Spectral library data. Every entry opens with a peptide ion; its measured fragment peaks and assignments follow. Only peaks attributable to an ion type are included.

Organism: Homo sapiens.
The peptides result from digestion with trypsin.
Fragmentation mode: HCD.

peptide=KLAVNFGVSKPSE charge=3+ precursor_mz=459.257
120.081 100 imm. F
313.224 6 b3
332.145 50 y3
509.308 19 b5-NH3
526.335 20 b5
547.272 28 y5
646.341 8 y6
703.360 13 y7
713.398 9 b7-NH3
730.425 10 b7
Posterior probability: 98%